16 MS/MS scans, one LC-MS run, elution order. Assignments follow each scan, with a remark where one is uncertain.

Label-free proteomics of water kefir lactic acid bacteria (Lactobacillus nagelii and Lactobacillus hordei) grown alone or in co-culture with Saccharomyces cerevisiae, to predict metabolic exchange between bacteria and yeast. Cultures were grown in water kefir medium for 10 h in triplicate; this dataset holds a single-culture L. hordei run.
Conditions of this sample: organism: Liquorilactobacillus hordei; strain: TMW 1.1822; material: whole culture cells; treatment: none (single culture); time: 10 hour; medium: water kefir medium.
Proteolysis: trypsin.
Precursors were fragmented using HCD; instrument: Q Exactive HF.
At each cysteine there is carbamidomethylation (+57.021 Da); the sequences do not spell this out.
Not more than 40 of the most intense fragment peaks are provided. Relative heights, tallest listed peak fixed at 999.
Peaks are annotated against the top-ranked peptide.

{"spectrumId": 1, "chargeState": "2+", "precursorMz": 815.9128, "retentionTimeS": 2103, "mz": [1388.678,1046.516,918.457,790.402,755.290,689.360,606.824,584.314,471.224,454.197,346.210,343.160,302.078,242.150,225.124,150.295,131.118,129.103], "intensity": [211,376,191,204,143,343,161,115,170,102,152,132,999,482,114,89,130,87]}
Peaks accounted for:
- y3 +AQK, 346.210
- y6 +TNQ, 689.360
- y7 +T, 790.402
- y8 +Q, 918.457
- y9 +Q, 1046.516
- y12 +NDL, 1388.678
- b2 +LQ, 242.150
- b4 +ND, 471.224
- b5 +L, 584.314
- y1-H2O, 129.103
- b2-NH3, 225.124
- b4-NH3, 454.197
- NDL internal, 343.160
Call: LQNDLQQTTNQAQK selected as M+1
Confidence: high
Calculated mass: 1628.8118 Da
Protein match: IrrE N-terminal-like domain-containing protein (BSQ50_11860, A0A3S6QZ85)
Location: 323-336
Order not fixed by the main ion series: L1-Q2, N3-D4, T9-Q11, A12-K14

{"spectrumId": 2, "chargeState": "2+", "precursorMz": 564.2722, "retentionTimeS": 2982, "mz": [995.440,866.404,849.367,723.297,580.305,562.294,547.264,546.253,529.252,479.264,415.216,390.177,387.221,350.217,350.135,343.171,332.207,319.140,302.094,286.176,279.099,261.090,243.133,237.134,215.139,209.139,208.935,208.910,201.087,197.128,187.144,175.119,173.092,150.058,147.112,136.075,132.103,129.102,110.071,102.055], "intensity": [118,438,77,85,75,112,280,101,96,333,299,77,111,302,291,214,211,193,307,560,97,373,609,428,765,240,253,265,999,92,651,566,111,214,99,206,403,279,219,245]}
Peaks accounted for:
- y1 +L, 132.103
- b2 +HV, 237.134
- b3 +I, 350.217
- b4 +E, 479.264
- b5 +T, 580.305
- b8 +NGD, 866.404
- b9 +E, 995.440
- y2-H2O, 243.133
- b3-H2O, 332.207
- b5-H2O, 562.294
- b8-NH3, 849.367
- a2, 209.139
- Imm-E, 102.055
- Imm-H, 110.071
Call: HVIETNGDEL selected as M+1
Confidence: high
Calculated mass: 1125.5302 Da
Protein match: Beta-glucosidase (BSQ49_01115, A0A3S6QRS7)
Location: 472-481
Order not fixed by the main ion series: H1-V2, N6-D8

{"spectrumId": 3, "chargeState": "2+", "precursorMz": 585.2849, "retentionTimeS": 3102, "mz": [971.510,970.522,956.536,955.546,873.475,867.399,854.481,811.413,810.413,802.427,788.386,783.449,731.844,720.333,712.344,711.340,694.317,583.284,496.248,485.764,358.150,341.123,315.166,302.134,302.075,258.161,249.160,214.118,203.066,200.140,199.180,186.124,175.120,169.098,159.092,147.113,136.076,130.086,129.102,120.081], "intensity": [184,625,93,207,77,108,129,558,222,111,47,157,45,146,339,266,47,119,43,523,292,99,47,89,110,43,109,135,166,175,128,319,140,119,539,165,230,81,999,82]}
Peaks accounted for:
- y1 +R, 175.120
- y4 +YGT, 496.248
- y5 +S, 583.284
- y6 +Q, 711.340
- y7 +V, 810.413
- b3 +NGW, 358.150
- y2-H2O, 258.161
- y6-NH3, 694.317
- b3-NH3, 341.123
- VQS internal, 315.166
- Imm-Y, 136.076
- Imm-W, 159.092
- y6 13C, 712.344
- y7 13C, 811.413
Call: NGWVQSYGTR selected as M+2
Confidence: high
Calculated mass: 1166.5469 Da
Order not fixed by the main ion series: N1-W3, Y7-T9

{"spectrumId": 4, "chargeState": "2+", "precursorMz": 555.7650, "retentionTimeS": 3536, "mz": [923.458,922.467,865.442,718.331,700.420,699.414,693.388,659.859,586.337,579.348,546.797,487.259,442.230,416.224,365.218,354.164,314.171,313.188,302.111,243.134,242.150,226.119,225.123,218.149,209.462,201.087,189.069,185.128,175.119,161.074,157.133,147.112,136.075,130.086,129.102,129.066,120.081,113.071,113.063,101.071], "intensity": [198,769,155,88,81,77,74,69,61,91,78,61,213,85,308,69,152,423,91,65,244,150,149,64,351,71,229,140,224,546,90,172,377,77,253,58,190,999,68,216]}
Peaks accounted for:
- y1 +K, 147.112
- y2 +A, 218.149
- y3 +F, 365.218
- y5 +TL, 579.348
- y6 +N, 693.388
- y8 +GD, 865.442
- y9 +G, 922.467
- b2 +GM, 189.069
- y1-H2O, 129.102
- y1-NH3, 130.086
- a2, 161.074
- Imm-F, 120.081
Call: GMGGDNTLFAK
Confidence: high
Calculated mass: 1109.5175 Da
Order not fixed by the main ion series: G1-M2, G4-D5, T7-L8

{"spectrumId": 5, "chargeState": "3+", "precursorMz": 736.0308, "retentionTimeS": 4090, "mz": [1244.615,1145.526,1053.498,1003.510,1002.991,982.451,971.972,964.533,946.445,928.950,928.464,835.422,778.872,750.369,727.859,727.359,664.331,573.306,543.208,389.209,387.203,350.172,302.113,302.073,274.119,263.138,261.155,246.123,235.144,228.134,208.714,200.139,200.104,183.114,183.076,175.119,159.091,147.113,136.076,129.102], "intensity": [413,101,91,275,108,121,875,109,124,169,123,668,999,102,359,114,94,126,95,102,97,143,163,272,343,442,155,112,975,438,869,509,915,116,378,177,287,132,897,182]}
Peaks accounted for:
- y1 +R, 175.119
- y5, 573.306
- y7^2+ +AE, 387.203
- y12^2+, 664.331
- y14^2+ +GD, 750.369
- y15^2+ +G, 778.872
- y16^2+ +I, 835.422
- y17^2+ +W, 928.464
- y18^2+ +S, 971.972
- y19^2+ +Y, 1053.498
- b2 +VY, 263.138
- b3 +S, 350.172
- a2, 235.144
- QA internal, 200.104
- IGG internal, 228.134
- SW-CO internal, 246.123
- SW internal, 274.119
- Imm-Y, 136.076
- Imm-W, 159.091
Call: VYSWIGGDRPSDVAEQAQAR selected as M+1
Confidence: high
Calculated mass: 2204.0610 Da
Protein match: Galactonate dehydratase (BSQ49_00675, A0A3S6QM29)
Location: 115-134
Order not fixed by the main ion series: G7-D8, R9-V13, A14-E15, Q16-A19

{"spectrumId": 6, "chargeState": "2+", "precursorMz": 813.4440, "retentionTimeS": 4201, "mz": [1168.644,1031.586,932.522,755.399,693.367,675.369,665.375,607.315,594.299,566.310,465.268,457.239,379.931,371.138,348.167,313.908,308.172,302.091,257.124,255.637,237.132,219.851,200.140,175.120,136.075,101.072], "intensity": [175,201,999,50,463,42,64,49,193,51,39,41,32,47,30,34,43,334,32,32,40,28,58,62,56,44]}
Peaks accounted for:
- y1 +R, 175.120
- y8, 932.522
- y9 +V, 1031.586
- y10 +H, 1168.644
- b4, 457.239
- b5 +H, 594.299
- b6 +V, 693.367
- a6, 665.375
- HV internal, 237.132
- QQ internal, 257.124
- Imm-Q, 101.072
Call: LSQQHVPIEFVTAR selected as M+1
Confidence: fairly high
Calculated mass: 1623.8733 Da
Protein match: GTP pyrophosphokinase (BSQ49_03285, A0A3S6QNV0)
Location: 32-45
Order not fixed by the main ion series: L1-Q4, P7-A13

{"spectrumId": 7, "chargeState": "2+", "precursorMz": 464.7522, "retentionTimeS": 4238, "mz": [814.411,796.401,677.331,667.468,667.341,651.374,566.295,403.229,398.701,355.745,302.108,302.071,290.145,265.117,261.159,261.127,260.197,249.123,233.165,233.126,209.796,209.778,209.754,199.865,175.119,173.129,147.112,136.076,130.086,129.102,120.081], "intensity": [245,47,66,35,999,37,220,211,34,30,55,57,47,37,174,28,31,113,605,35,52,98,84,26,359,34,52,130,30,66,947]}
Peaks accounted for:
- y1 +R, 175.119
- y2 +D, 290.145
- y3 +L, 403.229
- y4 +Y, 566.295
- y5 +T, 667.341
- y6 +F, 814.411
- b2 +LF, 261.159
- y6-H2O, 796.401
- y6-H2O^2+, 398.701
- a2, 233.165
- FT internal, 249.123
- TY internal, 265.117
- Imm-F, 120.081
- Imm-Y, 136.076
Call: LFTYLDR selected as M+1
Confidence: high
Calculated mass: 926.4862 Da
Protein match: Uncharacterized protein (BSQ49_12475, A0A3S6QXV3)
Location: 209-215
Order not fixed by the main ion series: none

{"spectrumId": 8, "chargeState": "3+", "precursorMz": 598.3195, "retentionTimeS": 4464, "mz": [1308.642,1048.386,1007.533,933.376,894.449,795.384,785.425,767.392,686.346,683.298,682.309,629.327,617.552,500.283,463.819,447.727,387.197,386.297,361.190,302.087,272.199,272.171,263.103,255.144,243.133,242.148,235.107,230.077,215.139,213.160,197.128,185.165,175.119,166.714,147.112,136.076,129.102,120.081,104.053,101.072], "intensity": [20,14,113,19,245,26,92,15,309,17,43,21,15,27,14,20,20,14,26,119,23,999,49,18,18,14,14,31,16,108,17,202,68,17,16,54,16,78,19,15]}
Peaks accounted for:
- y1 +R, 175.119
- y2 +P, 272.171
- y3 +D, 387.197
- y4 +I, 500.283
- y5 +E, 629.327
- y6 +G, 686.346
- b2 +IV, 213.160
- b8, 894.449
- b8^2+, 447.727
- b9 +I, 1007.533
- y2-NH3, 255.144
- a2, 185.165
- EI-CO internal, 215.139
- QI internal, 242.148
- EI internal, 243.133
- Imm-Q, 101.072
- Imm-M, 104.053
Call: IVVMHEGQIVGEIDPR selected as M+1
Confidence: high
Calculated mass: 1790.9349 Da
Protein match: Heme ABC transporter ATP-binding protein (BSQ49_11375, A0A3Q8CAG3)
Location: 471-486
Order not fixed by the main ion series: I1-V2, V3-Q8

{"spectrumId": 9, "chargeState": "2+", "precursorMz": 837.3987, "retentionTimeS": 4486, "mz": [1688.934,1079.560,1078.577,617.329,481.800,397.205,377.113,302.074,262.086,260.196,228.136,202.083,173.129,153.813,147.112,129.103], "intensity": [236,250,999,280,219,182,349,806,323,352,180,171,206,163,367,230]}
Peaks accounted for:
- y1 +K, 147.112
- y2 +I, 260.196
- y5 +PME, 617.329
- y9, 1078.577
- b2 +M[+15.9949]N, 262.086
- b3 +D, 377.113
- y1-H2O, 129.103
Call: M[+15.9949]NDFAPLHNPMEIK selected as M+1
Confidence: fairly high
Calculated mass: 1671.7749 Da
Protein match: Acetate kinase (ackA, A0A3S6QMF0)
Location: 114-127
Order not fixed by the main ion series: M1-N2, F4-A5, P6-N9, P10-E12

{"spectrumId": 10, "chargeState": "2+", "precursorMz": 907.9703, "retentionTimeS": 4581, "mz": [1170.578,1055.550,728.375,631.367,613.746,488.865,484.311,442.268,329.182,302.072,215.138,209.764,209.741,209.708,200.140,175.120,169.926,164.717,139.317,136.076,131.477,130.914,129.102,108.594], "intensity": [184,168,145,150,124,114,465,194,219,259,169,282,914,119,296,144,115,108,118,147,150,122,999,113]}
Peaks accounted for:
- y1 +R, 175.120
- y5, 728.375
- y8 +LVD, 1055.550
- y9 +D, 1170.578
- b2 +AK, 200.140
- b3 +E, 329.182
- b4 +L, 442.268
- Imm-Y, 136.076
Call: AKELTTDLVDQYYVR selected as M+1
Confidence: high
Calculated mass: 1812.9258 Da
Protein match: DEAD-box ATP-dependent RNA helicase CshA (cshA, A0A3S6QMX9)
Location: 206-220
Order not fixed by the main ion series: A1-K2, L8-D10, Q11-V14

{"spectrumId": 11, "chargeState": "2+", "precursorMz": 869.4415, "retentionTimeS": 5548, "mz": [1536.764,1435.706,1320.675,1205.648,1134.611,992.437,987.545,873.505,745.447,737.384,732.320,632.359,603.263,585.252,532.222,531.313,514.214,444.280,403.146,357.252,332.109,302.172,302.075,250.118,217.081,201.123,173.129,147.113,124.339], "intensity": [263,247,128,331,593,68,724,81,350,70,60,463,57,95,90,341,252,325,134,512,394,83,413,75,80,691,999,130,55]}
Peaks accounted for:
- y1 +K, 147.113
- y3 +PL, 357.252
- y4 +S, 444.280
- y5 +S, 531.313
- y6 +T, 632.359
- y7 +L, 745.447
- y8 +Q, 873.505
- y9 +N, 987.545
- y10 +F, 1134.611
- y11 +A, 1205.648
- y12 +D, 1320.675
- y13 +D, 1435.706
- y14 +T, 1536.764
- b2 +SL, 201.123
- b3 +T, 302.172
- b5 +DD, 532.222
- b6 +A, 603.263
- b9 +FNQ, 992.437
- b5-H2O, 514.214
- b6-H2O, 585.252
- b7-H2O, 732.320
- a2, 173.129
- TD internal, 217.081
- TDD internal, 332.109
- TDDA internal, 403.146
Call: SLTDDAFNQLTSSPLK selected as M+1
Confidence: high
Calculated mass: 1735.8628 Da
Protein match: Dihydroneopterin aldolase (BSQ49_10015, A0A3S6QQV5)
Location: 23-38
Order not fixed by the main ion series: S1-L2, P14-L15

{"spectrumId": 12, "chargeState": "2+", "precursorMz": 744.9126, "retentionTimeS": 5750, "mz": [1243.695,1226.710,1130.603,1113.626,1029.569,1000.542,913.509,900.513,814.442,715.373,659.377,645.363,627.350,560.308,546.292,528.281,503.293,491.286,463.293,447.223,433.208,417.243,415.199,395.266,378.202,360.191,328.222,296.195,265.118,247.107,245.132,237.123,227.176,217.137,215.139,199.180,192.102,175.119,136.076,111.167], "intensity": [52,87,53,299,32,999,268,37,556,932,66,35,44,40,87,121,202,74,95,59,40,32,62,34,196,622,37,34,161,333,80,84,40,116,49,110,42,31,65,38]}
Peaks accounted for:
- y1 +R, 175.119
- y3 +EI, 417.243
- y7, 900.513
- y9 +TE, 1130.603
- y10 +L, 1243.695
- b2 +MI, 245.132
- a2, 217.137
Call: MILTEQELIEIR selected as M+1
Confidence: medium

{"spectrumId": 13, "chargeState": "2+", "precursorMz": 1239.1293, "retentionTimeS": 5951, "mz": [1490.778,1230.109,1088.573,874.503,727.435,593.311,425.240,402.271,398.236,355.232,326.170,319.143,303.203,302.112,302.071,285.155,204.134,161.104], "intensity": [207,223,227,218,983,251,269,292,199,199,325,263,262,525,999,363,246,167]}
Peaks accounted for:
- y2 +GK, 204.134
- y3 +V, 303.203
- y4 +V, 402.271
- y7 +PVE, 727.435
- y8 +F, 874.503
- b3 +NFG, 319.143
- y11-H2O^2+, 593.311
- b3-NH3, 302.112
- precursor-NH3^2+, 1230.109
- PVE internal, 326.170
- PVEV internal, 425.240
Call: NFGYAASYLASKDDVFPVEVVGK selected as M+1
Confidence: fairly high
Calculated mass: 2475.2322 Da
Protein match: Cell division protein FtsA (ftsA, A0A3S6QPR8)
Location: 261-283
Order not fixed by the main ion series: N1-G3, Y4-V15, P17-E19, G22-K23

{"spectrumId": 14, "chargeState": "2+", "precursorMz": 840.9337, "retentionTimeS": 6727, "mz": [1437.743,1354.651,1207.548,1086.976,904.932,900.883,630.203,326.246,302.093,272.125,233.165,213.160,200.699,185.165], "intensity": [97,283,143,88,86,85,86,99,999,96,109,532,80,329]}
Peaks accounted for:
- y11, 1207.548
- b2 +LV, 213.160
- b3 +I, 326.246
- a2, 185.165
Call: LVIFDMDGLVVDSEK selected as M+1
Confidence: low

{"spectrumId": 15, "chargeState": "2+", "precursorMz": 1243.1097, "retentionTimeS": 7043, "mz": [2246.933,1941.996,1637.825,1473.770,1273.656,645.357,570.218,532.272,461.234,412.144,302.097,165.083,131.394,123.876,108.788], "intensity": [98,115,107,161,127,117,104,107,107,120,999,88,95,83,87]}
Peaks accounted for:
- y4, 461.234
- y5 +A, 532.272
- y6 +L, 645.357
- y11, 1273.656
- y13 +SL, 1473.770
- b3 +EGD, 302.097
- b4-H2O, 412.144
Call: EGDQLFSAYSLWQTNVLANAEK selected as M+1
Confidence: fairly high
Calculated mass: 2483.1969 Da
Protein match: DUF2207 domain-containing protein (BSQ49_08950, A0A3Q8CYE4)
Location: 383-404
Order not fixed by the main ion series: E1-D3, Q4-Y9, S10-L11, W12-V16, N19-K22

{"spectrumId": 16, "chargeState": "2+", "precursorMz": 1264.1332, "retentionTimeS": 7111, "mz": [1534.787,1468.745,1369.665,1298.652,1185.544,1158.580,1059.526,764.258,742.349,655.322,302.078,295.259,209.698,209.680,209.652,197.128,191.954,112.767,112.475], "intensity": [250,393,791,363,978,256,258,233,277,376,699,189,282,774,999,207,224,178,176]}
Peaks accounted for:
- y6, 655.322
- y7 +S, 742.349
- y11, 1185.544
- y12 +I, 1298.652
- y13 +A, 1369.665
- y14 +V, 1468.745
- b10, 1059.526
- b11 +V, 1158.580
Call: IAETSESLEVVAINDLTSPAM[+15.9949]LAH
Confidence: fairly high
Calculated mass: 2526.2523 Da
Protein match: Glyceraldehyde-3-phosphate dehydrogenase (BSQ49_03160, A0A3Q8CSH0)
Location: 21-44
Order not fixed by the main ion series: I1-V10, N14-T17, P19-H24